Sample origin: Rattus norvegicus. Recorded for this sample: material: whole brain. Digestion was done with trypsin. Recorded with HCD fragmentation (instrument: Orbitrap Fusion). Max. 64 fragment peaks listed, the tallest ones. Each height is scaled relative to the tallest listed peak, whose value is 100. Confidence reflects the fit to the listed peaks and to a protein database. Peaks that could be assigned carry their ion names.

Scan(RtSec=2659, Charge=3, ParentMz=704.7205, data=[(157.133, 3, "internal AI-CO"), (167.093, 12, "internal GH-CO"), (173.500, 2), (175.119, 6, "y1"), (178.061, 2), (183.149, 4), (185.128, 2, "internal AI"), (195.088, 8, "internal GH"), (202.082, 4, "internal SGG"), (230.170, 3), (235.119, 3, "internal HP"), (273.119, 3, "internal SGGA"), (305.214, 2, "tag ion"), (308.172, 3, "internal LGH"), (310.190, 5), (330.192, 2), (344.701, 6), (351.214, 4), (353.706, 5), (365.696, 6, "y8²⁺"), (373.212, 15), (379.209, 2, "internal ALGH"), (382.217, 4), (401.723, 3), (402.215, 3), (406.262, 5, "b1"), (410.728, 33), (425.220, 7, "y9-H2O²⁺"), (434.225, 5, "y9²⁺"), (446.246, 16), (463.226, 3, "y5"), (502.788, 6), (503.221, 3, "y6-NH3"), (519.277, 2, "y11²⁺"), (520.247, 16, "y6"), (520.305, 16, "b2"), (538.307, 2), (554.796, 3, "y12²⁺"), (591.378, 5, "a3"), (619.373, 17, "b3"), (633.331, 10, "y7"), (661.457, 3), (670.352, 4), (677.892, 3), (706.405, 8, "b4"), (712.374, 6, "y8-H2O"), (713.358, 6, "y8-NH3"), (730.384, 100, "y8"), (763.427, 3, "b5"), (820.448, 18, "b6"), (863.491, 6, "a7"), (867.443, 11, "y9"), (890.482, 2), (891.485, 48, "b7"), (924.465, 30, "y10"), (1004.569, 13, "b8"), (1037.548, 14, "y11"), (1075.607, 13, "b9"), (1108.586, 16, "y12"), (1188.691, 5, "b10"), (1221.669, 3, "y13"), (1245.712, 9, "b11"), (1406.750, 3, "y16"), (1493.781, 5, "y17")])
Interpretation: [TMTpro]-TNVSGGAIALGHPLGGSGSR (prob. 99%)
Modifications: a TMTpro tag on the N-terminus
Molecular formula: C83[13C]7H151N27[15N]2O29
Calculated mass: 2111.1408 Da
Precursor mass error: -0.5 ppm
Protein match: 3-ketoacyl-CoA thiolase, mitochondrial (Acaa2, P13437)
Position in protein: 341-360
Precursor neutral mass: 2111.140 Da